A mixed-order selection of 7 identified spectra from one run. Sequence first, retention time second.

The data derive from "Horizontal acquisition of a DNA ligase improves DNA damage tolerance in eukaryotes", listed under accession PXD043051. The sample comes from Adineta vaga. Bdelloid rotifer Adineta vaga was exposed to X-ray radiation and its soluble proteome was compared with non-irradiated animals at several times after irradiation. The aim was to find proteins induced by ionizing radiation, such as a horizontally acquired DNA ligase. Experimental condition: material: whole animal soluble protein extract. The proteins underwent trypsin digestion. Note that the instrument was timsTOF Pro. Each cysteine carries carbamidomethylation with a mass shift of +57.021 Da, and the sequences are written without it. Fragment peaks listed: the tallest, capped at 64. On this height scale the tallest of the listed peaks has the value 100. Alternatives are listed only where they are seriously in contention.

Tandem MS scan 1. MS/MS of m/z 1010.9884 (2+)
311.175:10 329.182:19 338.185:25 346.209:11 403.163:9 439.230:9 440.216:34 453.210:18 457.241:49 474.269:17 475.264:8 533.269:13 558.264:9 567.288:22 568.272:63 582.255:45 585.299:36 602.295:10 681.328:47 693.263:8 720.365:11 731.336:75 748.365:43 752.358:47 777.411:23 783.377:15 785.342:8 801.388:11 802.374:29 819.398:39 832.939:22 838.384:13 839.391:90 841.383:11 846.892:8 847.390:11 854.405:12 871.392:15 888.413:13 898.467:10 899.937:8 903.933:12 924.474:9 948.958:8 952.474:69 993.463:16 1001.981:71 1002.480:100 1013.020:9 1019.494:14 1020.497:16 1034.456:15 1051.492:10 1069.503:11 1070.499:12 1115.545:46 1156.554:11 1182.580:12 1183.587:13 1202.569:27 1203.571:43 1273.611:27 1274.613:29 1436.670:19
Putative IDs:
1. QSLQQYASYLSAVEDYR, secure
What each peak is: b3-H2O = 311.18, b3 = 329.18, y2 = 338.19, b4-H2O = 439.23, b4-NH3 = 440.22, y3 = 453.21, b4 = 457.24, int. LQQY = 533.27, b5-H2O = 567.29, b5-NH3 = 568.27, y4 = 582.26, b5 = 585.30, y5 = 681.33, a6 = 720.37, b6-NH3 = 731.34, b6 = 748.37, y6 = 752.36, b7-H2O = 801.39, b7-NH3 = 802.37, b7 = 819.40, y14-NH3++ = 838.38, y7 = 839.39, y14++ = 846.89, y14++ isotope = 847.39, b8-H2O = 888.41, y8 = 952.47, p-H2O++ = 1001.98, p-NH3++ = 1002.48, b9-H2O = 1051.49, b9 = 1069.50, b9 isotope = 1070.50, y9 = 1115.55, b10 = 1182.58, b10 isotope = 1183.59, y10 = 1202.57, y11 = 1273.61, y11 isotope = 1274.61, y12 = 1436.67
tR = 77.7 min

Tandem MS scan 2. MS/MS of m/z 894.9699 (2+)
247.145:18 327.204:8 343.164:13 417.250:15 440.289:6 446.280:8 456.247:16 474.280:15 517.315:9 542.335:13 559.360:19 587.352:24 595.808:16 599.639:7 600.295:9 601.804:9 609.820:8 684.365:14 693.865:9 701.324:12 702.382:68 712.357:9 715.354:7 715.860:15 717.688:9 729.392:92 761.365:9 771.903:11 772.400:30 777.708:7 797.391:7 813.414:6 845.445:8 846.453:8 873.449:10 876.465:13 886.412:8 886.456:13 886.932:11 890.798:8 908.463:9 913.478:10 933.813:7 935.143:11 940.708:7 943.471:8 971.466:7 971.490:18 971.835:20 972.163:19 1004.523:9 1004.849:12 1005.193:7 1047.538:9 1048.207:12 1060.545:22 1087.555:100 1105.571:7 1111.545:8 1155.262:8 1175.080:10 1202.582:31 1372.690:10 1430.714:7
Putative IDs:
1. VFIGGLDPNFPDTQLR, secure
What each peak is: b2 = 247.15, int. GGLD = 343.16, b4 = 417.25, a5 = 446.28, b5 = 474.28, y4 = 517.32, a6 = 559.36, b6 = 587.35, y10++ = 601.80, b7-H2O = 684.37, b7 = 702.38, y6-NH3 = 712.36, y13++ = 715.35, y6 = 729.39, y14++ = 771.90, y15++ = 845.45, y7 = 876.47, p-NH3++ = 886.46, b9 = 913.48, b10 = 1060.55, y9 = 1087.56, y10 = 1202.58, y12 = 1372.69
tR = 78.0 min

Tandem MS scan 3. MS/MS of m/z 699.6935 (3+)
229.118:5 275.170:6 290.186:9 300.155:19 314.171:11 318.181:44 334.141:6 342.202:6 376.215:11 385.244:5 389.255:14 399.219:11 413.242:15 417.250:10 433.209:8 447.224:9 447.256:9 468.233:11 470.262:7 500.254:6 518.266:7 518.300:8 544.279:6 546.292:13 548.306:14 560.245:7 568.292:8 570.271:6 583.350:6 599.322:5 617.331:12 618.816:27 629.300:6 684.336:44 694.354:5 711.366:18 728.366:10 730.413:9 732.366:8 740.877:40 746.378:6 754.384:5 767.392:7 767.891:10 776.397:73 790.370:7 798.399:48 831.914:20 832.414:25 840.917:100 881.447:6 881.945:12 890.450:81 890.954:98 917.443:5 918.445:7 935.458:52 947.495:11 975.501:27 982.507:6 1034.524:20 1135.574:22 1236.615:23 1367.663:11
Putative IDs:
1. FGIVEALMTTVHSYTATQK, secure
What each peak is: int. VE = 229.12, y2 = 275.17, a3 = 290.19, int. VEA = 300.16, int. EAL = 314.17, b3 = 318.18, int. MTT = 334.14, int. IVE = 342.20, y3 = 376.22, a4 = 389.26, int. IVEA = 413.24, b4 = 417.25, int. MTTV = 433.21, int. LMTT = 447.22, y4 = 447.26, y8++ = 468.23, a5 = 518.30, b5 = 546.29, y5 = 548.31, y10++ = 568.29, b6-H2O = 599.32, b6 = 617.33, y11++ = 618.82, y12++ = 684.34, y6 = 711.37, b7 = 730.41, y13-NH3++ = 732.37, y13++ = 740.88, y14-H2O++ = 767.39, y14-NH3++ = 767.89, y14++ = 776.40, y7 = 798.40, y15-H2O++ = 831.91, y15-NH3++ = 832.41, y15++ = 840.92, y16-H2O++ = 881.45, y16-NH3++ = 881.95, y16++ = 890.45, y16++ isotope = 890.95, y8-H2O = 917.44, y8 = 935.46, y18++ = 975.50, y9 = 1034.52, y10 = 1135.57, y11 = 1236.62, y12 = 1367.66
tR = 88.9 min

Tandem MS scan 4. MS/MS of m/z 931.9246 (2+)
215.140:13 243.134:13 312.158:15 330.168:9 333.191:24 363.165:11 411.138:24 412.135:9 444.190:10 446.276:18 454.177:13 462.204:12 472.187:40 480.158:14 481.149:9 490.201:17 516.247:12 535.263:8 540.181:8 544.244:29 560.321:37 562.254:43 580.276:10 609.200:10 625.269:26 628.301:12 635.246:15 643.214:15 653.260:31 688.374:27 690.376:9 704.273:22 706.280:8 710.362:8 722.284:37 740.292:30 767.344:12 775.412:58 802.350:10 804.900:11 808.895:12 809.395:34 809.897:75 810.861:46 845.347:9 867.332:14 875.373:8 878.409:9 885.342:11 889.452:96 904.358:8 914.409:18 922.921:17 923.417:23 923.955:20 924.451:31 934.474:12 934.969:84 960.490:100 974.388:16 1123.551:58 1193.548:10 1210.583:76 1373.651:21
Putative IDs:
1. EISCYSYANSQNLWK, secure
What each peak is: a2 = 215.14, b2 = 243.13, b3-H2O = 312.16, b3 = 330.17, y2 = 333.19, y3 = 446.28, a4 = 462.20, b4-H2O = 472.19, b4 = 490.20, y4 = 560.32, a5 = 625.27, b5-H2O = 635.25, b5 = 653.26, y5 = 688.37, b6-H2O = 722.28, b6 = 740.29, y12++ = 767.34, y6 = 775.41, y13-NH3++ = 802.35, y13++ = 810.86, b7-H2O = 885.34, y7 = 889.45, p-H2O++ = 922.92, p-NH3++ = 923.42, y8 = 960.49, b8 = 974.39, y9 = 1123.55, y10-NH3 = 1193.55, y10 = 1210.58, y11 = 1373.65
tR = 53.9 min

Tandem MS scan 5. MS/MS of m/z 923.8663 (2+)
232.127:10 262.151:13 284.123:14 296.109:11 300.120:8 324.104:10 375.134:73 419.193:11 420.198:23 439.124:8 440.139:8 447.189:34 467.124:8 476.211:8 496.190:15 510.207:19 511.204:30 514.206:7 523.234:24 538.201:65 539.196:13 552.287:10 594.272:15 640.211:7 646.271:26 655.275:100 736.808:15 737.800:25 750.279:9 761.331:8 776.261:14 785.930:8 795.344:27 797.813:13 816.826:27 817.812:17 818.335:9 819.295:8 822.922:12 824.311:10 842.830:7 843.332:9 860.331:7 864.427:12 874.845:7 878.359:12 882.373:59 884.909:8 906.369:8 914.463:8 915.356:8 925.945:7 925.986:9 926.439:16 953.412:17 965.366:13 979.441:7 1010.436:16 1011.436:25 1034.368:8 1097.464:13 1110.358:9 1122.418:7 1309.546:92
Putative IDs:
1. VDCYPDSGASSNACTSR, secure
What each peak is: y2 = 262.15, int. CY-CO = 296.11, int. PDS = 300.12, int. CY = 324.10, b3 = 375.13, a4 = 510.21, y4 = 523.23, b4 = 538.20, y5 = 594.27, y13-H2O++ = 646.27, y13++ = 655.28, y14++ = 736.81, b6 = 750.28, y7 = 795.34, y15++ = 816.83, b7-H2O = 819.30, y8 = 882.37, p-NH3++ = 915.36, y9 = 953.41, b9 = 965.37, y10 = 1010.44, y11 = 1097.46, y13 = 1309.55
tR = 20.7 min

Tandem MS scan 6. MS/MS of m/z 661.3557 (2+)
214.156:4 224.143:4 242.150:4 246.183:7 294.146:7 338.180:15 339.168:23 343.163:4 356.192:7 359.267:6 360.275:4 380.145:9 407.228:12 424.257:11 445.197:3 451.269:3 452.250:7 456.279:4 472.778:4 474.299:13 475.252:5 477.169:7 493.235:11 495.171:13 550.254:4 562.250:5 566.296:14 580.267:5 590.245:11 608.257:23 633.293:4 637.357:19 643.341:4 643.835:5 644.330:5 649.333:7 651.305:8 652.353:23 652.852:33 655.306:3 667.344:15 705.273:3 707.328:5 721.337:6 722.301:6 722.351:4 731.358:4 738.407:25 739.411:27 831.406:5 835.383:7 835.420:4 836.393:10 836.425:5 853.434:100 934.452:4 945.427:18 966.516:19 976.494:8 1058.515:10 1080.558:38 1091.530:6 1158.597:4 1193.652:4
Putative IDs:
1. QLNIDTYDLVK, secure
What each peak is: a2 = 214.16, b2-H2O = 224.14, b2 = 242.15, y2 = 246.18, b3-H2O = 338.18, b3-NH3 = 339.17, int. NID = 343.16, b3 = 356.19, y3 = 359.27, int. DTY = 380.15, b4-H2O = 451.27, b4-NH3 = 452.25, y4-H2O = 456.28, y4 = 474.30, y8-NH3++ = 475.25, int. IDTY = 493.24, int. DTYD = 495.17, b5-H2O = 566.30, y5 = 637.36, p-H2O++ = 652.35, p-NH3++ = 652.85, b6-H2O = 667.34, y6 = 738.41, y7-H2O = 835.42, y7 = 853.43, b8-H2O = 945.43, y8 = 966.52, b9-H2O = 1058.52, y9 = 1080.56, y10 = 1193.65
tR = 59.5 min

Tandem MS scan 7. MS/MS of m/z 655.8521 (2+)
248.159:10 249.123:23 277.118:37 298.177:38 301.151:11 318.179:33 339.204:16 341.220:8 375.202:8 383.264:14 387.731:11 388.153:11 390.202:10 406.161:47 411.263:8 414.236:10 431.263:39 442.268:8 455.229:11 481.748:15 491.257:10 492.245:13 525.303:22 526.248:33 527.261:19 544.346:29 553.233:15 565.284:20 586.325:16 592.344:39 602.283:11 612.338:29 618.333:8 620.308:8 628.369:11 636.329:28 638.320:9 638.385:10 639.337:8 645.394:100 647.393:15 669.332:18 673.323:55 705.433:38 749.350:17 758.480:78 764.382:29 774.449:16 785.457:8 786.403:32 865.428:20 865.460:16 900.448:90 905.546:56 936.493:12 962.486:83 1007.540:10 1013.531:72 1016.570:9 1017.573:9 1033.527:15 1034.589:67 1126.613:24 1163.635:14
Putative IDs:
1. SPIINLFYDTK, secure
What each peak is: y2 = 248.16, b3 = 298.18, int. IIN = 341.22, int. NLF = 375.20, a4 = 383.26, b4 = 411.26, b5 = 525.30, y4 = 526.25, y10++ = 612.34, b6 = 638.39, y5 = 673.32, b7 = 785.46, y6 = 786.40, y7 = 900.45, y8 = 1013.53, y9 = 1126.61
tR = 71.0 min